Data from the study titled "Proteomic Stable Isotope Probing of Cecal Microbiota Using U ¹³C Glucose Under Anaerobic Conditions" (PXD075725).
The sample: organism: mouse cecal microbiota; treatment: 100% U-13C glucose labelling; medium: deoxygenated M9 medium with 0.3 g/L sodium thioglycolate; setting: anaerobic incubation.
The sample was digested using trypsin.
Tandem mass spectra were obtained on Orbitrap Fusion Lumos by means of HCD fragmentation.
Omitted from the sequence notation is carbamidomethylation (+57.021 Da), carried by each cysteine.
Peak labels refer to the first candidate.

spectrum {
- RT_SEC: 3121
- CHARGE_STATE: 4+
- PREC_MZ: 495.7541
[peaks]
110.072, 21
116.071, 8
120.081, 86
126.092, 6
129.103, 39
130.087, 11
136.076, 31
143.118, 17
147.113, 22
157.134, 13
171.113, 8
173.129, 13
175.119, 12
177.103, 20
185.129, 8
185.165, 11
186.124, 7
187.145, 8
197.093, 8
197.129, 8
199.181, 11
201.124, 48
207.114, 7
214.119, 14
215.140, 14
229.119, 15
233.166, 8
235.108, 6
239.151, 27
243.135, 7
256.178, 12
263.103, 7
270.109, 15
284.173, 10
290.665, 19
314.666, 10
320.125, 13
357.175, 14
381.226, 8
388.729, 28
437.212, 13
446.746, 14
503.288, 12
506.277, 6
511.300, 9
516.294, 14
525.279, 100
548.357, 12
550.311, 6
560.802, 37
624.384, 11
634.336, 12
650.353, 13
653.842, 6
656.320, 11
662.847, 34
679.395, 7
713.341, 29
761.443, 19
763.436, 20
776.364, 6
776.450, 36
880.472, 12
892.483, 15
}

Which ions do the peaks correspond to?
y1 = 147.113, y2 = 284.173, y4 = 511.300, y5 = 624.384, y6 = 761.443, y6^2 = 381.226, y7 = 892.483, y7^2 = 446.746, y8^2 = 503.288, y9^2 = 560.802, y10^2 = 634.336, y11^2 = 662.847, b2 = 256.178, b5 = 525.279, b6 = 656.320, b7 = 713.341, b7^2 = 357.175, y1-H2O = 129.103, y1-NH3 = 130.087, y11-H2O^2 = 653.842, b2-NH3 = 239.151, int DI-CO = 201.124, int DI = 229.119, int FD-CO = 235.108, int FD = 263.103, int PGD = 270.109, int GFD = 320.125, imm H = 110.072, imm F = 120.081

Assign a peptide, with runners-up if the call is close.
VRPGDMGFDIMHINLHK - near certain

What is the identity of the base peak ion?
m/z 525.279 corresponds to b5, i.e. the first 5 residues (VRPGD), charge 1+.

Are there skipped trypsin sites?
The peptide contains none.